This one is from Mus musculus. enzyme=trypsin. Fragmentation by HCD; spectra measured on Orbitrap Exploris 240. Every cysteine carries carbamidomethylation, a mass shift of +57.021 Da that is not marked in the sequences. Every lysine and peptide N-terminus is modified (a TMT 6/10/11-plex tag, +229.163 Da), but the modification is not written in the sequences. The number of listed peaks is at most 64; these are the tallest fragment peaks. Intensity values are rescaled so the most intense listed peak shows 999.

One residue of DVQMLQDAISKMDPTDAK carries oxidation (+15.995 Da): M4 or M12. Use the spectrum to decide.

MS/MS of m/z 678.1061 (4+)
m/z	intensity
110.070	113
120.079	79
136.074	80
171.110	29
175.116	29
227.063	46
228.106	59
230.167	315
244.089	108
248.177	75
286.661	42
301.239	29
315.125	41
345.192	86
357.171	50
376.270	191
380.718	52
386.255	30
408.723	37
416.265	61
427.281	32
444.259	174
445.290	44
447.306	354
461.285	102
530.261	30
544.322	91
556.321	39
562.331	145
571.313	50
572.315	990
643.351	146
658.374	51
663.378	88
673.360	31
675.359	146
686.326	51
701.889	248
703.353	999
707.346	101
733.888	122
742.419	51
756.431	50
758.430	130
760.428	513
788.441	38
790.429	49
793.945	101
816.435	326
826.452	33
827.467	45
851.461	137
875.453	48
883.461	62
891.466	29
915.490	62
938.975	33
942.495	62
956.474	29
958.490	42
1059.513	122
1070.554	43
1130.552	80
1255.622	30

Modified at M12: DVQMLQDAISKM[+15.9949]DPTDAK. Localization to M12 is in line with b4 at 703.353, b5 at 816.435 and b7 at 1059.513; localization to M4 is not.

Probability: 0.99
Identified fragments:
| m/z | ion |
|---|---|
| 230.167 | tag ion |
| 244.089 | internal-QD |
| 315.125 | internal-QDA |
| 345.192 | b1 |
| 357.171 | internal-LQD |
| 376.270 | y1 |
| 380.718 | y5^2 |
| 416.265 | a2 |
| 427.281 | internal-SK-18 |
| 444.259 | b2 |
| 445.290 | internal-SK |
| 447.306 | y2 |
| 544.322 | a3 |
| 562.331 | y3 |
| 572.315 | b3 |
| 663.378 | y4 |
| 675.359 | a4 |
| 686.326 | b4-17 |
| 701.889 | y9-64^2 |
| 703.353 | b4 |
| 707.346 | internal-SKM[+15.9949]D |
| 733.888 | y9^2 |
| 742.419 | y5-18 |
| 758.430 | y10-64^2 |
| 760.428 | y5 |
| 788.441 | a5 |
| 790.429 | y10^2 |
| 816.435 | b5 |
| 851.461 | y12-64^2 |
| 875.453 | y6 |
| 883.461 | y12^2 |
| 938.975 | y13-17^2 |
| 958.490 | y7-64 |
| 1059.513 | b7 |
| 1130.552 | b8 |